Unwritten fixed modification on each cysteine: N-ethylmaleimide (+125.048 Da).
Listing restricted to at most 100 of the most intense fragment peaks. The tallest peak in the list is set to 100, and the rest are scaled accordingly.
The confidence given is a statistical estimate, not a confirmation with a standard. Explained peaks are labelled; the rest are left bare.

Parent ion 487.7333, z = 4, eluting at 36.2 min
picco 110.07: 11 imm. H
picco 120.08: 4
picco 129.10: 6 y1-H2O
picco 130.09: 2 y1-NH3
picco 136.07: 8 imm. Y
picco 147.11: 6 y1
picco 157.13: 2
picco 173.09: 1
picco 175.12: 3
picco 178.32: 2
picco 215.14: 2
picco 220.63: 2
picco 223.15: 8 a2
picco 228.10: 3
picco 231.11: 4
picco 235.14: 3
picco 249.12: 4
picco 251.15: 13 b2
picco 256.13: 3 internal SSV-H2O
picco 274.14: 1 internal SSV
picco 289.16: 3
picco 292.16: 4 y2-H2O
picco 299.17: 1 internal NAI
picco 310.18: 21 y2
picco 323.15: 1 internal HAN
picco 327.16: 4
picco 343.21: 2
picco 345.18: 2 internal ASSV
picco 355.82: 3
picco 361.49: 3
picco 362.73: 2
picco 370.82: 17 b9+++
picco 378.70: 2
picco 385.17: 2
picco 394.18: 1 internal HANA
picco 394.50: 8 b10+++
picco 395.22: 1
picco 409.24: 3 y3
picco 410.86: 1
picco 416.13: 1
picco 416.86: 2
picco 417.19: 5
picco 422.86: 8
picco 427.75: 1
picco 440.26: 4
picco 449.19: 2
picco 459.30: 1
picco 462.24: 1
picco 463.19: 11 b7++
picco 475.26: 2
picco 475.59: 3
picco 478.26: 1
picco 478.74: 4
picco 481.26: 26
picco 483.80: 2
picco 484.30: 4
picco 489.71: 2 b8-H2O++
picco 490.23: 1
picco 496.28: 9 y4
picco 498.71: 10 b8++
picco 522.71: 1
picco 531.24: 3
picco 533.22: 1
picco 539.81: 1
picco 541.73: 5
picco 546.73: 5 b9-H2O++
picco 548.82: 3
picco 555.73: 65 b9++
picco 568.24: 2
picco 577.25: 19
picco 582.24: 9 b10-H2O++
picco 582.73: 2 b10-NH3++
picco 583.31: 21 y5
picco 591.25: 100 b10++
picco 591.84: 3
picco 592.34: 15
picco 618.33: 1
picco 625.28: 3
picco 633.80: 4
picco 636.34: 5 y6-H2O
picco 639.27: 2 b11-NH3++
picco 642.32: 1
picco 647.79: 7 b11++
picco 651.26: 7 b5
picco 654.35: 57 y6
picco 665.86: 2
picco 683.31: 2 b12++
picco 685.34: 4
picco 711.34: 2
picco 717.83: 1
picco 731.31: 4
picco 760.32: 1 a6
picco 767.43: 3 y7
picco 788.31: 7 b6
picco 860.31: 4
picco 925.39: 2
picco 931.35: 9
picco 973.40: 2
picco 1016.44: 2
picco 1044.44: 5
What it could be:
* HLGCDHHANAIASSVYK	99%
PTMs: only the fixed ones
Formula: C84H126N26O26S
Monoisotopic mass: 1946.9057 Da
Mass error: -0.8 ppm
Intensity explained: 67%
Bonds covered: 13 of 16
Species: Rhodotorula toruloides
Observed mass: 1946.904 Da
Order taken from the database: H1-L2, G3-D5

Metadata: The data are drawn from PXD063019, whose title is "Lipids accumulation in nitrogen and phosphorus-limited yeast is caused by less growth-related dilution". Species in the dataset: Yarrowia lipolytica and Rhodotorula toruloides. Enzyme used for proteolysis: trypsin. The technique used to fragment the peptides was HCD.